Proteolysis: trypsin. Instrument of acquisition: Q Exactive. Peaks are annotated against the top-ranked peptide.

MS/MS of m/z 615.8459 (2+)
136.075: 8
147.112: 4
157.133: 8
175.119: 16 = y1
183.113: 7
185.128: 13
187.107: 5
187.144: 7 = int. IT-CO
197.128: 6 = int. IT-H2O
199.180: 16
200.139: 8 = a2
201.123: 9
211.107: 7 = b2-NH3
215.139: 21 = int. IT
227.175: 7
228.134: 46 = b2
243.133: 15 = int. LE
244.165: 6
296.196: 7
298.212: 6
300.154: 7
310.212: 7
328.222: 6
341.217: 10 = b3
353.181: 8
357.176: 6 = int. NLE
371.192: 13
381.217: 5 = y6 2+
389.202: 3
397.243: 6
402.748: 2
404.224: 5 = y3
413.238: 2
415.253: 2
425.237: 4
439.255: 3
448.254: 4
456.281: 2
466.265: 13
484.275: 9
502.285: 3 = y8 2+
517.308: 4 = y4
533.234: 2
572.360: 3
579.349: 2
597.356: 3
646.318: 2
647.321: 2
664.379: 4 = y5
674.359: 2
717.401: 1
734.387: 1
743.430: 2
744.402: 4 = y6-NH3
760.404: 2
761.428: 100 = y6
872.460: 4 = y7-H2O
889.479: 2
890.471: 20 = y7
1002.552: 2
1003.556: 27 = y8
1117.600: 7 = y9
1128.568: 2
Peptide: INLEPFITQR (almost certain, 99%)
Modified residues: none
Mass error: +0.3 ppm
Order not shown by the fragments: T8-Q9